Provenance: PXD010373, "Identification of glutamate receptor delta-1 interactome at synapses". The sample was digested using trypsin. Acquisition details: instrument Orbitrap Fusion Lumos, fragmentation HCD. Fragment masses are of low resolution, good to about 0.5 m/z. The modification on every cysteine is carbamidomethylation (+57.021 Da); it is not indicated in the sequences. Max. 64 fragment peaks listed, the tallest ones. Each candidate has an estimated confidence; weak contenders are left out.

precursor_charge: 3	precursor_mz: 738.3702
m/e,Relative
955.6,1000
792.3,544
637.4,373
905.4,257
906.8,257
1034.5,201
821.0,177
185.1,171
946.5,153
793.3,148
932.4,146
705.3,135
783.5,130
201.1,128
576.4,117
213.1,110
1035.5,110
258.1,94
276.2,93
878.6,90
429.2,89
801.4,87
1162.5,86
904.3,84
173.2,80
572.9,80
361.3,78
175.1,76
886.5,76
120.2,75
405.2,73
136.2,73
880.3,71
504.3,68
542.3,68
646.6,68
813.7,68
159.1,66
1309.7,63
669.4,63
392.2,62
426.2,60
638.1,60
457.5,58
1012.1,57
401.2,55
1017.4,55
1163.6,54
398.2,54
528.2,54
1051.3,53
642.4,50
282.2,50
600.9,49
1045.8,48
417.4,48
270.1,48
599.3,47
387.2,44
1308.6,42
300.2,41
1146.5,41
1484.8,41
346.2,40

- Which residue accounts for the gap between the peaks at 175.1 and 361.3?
  The residue matching the gap of 186.2 is tryptophan (W), residue mass 186.1.

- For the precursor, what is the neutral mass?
  Applying (m/z − 1.00728) × 3 yields 2212.089 Da.

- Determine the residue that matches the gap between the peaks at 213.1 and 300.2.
  Taking the difference yields 87.1, in agreement with serine (S), residue mass 87.0.

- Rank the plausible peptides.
  VLSIESFGAFQELSENTWR, 99%

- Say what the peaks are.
  W immonium 159.1, y1 175.1, a2 185.1, b2 213.1, b3-H2O 282.2, b3 300.2, y2 361.3, b5 542.3, y9-H2O^2 572.9, y4 576.4, y5 705.3, y6 792.3, y6 isotope 793.3, b9-H2O 886.5, y7 905.4, y8-NH3 1017.4, y8 1034.5, y8 isotope 1035.5, y9 1162.5, y9 isotope 1163.6, b12 1308.6, y10 1309.7

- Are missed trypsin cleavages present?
  None were missed.